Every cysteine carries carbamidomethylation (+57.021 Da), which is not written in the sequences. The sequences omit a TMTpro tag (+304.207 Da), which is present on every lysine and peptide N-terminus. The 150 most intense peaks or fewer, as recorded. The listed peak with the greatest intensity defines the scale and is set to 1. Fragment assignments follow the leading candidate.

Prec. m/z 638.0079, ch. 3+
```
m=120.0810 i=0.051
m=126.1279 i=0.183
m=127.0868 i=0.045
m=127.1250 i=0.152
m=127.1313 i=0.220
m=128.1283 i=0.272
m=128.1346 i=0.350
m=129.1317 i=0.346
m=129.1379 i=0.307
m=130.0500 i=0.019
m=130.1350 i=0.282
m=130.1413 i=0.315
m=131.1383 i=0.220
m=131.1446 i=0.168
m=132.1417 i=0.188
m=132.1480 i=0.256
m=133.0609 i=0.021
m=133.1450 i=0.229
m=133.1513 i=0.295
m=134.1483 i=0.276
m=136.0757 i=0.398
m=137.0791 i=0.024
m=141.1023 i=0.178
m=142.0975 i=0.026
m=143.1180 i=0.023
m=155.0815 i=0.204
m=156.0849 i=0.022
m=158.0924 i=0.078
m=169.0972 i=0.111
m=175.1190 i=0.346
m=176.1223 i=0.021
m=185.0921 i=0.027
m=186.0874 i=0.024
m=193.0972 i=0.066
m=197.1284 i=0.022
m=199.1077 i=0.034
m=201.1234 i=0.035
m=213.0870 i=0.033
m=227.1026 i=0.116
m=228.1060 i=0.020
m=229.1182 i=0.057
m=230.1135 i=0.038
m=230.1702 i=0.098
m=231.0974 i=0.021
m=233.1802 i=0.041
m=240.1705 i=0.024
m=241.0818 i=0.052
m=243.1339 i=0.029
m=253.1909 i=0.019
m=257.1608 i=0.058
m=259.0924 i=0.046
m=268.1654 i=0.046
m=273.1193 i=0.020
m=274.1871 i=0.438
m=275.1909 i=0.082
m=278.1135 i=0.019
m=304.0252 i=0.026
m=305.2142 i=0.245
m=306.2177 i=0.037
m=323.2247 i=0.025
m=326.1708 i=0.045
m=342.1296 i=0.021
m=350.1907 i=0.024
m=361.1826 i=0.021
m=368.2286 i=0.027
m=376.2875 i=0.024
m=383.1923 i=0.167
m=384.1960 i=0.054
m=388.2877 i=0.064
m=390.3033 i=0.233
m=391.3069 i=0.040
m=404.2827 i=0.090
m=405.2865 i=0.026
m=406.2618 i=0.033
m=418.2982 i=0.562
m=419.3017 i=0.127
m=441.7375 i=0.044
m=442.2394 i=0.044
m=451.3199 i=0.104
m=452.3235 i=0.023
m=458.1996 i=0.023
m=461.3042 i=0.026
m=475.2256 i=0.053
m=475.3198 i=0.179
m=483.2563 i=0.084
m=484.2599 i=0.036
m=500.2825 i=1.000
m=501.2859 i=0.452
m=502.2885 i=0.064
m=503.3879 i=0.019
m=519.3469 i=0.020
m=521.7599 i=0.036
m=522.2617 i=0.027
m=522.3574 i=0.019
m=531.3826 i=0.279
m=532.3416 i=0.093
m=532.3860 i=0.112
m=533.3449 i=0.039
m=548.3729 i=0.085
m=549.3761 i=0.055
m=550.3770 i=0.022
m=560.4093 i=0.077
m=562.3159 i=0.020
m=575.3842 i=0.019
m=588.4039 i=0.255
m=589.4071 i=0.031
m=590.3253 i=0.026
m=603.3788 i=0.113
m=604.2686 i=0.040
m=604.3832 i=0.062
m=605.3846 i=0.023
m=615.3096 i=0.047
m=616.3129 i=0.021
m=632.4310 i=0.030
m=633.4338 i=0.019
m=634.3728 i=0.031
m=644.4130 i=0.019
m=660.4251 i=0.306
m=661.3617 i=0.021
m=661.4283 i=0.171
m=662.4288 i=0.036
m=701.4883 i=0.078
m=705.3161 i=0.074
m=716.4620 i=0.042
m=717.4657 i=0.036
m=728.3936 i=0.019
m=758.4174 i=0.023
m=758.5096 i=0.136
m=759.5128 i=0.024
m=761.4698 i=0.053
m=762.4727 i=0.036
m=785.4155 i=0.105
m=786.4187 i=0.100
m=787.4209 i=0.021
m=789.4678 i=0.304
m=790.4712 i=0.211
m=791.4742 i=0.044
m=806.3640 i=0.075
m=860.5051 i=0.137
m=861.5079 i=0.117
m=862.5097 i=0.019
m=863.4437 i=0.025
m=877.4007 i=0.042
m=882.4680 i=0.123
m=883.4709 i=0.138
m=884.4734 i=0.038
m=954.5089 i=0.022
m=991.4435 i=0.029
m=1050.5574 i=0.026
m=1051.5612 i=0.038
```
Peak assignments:
| m/z | ion |
|---|---|
| 126.1279 | reporter |
| 127.1250 | reporter |
| 127.1313 | reporter |
| 128.1283 | reporter |
| 128.1346 | reporter |
| 129.1317 | reporter |
| 129.1379 | reporter |
| 130.1350 | reporter |
| 130.1413 | reporter |
| 131.1383 | reporter |
| 131.1446 | reporter |
| 132.1417 | reporter |
| 132.1480 | reporter |
| 133.1450 | reporter |
| 133.1513 | reporter |
| 134.1483 | reporter |
| 136.0757 | immonium Y |
| 137.0791 | immonium Y 13C |
| 158.0924 | y1-NH3 |
| 175.1190 | y1 |
| 176.1223 | y1 13C |
| 273.1193 | y2-NH3 |
| 305.2142 | whole tag |
| 306.2177 | whole tag 13C |
| 361.1826 | y3 |
| 390.3033 | a1 |
| 391.3069 | a1 13C |
| 418.2982 | b1 |
| 419.3017 | b1 13C |
| 458.1996 | y4-NH3 |
| 475.2256 | y4 |
| 475.3198 | b2 |
| 560.4093 | a3 |
| 588.4039 | b3 |
| 589.4071 | b3 13C |
| 604.2686 | y5 |
| 701.4883 | b4 |
| 705.3161 | y6 |
| 758.5096 | b5 |
| 759.5128 | b5 13C |
| 806.3640 | y7 |
| 877.4007 | y8 |
| 991.4435 | y9 |
First choice: IGLLGYNATTENADR - confident, 99%
Mods: only the fixed ones; Calculated monoisotopic mass: 1911.0022 Da; Precursor mass error: -0.2 ppm; Intensity explained: 48%; From protein: Alanine--glyoxylate aminotransferase (Agxt, P09139); Neutral mass: 1911.002 Da; Residues whose order the peaks leave open: A13-D14

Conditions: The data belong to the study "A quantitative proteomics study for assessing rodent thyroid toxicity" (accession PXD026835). Source species: Rattus norvegicus. Digested with trypsin. The fragmentation method was HCD, and the measurements were made on Q Exactive HF.